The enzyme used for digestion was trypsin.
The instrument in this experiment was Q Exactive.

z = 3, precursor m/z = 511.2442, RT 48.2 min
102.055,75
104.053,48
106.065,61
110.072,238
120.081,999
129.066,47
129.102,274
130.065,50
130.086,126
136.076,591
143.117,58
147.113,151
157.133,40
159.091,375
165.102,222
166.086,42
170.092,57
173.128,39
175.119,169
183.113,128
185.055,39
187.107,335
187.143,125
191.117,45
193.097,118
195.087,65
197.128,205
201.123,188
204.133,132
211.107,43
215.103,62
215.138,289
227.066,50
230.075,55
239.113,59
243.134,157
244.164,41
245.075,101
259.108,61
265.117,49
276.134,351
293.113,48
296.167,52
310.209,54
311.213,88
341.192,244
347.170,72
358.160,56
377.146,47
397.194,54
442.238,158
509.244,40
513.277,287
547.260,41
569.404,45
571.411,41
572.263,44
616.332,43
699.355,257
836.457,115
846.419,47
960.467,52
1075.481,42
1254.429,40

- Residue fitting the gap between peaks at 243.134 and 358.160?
  The gap comes to 115.026. The residue that fits is aspartate (D), residue mass 115.027.

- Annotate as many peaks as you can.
  147.113 = y1; 204.133 = y2; 341.192 = y3; 442.238 = y4; 513.277 = y5; 699.355 = y6; 846.419 = y7; 960.467 = y8; 243.134 = b2; 358.160 = b3; 129.102 = y1-H2O; 130.086 = y1-NH3; 187.107 = y2-NH3; 215.138 = a2; 195.087 = HG internal; 215.103 = DV internal; 227.066 = ED-H2O internal; 230.075 = DN internal; 239.113 = TH internal; 245.075 = ED internal; 377.146 = DNF internal; 102.055 = Imm-E; 110.072 = Imm-H; 120.081 = Imm-F; 159.091 = Imm-W

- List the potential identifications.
  IEDVDNFWATHGK [0.99]

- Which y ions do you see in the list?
  y1, y2, y3, y4, y5, y6, y7 and y8.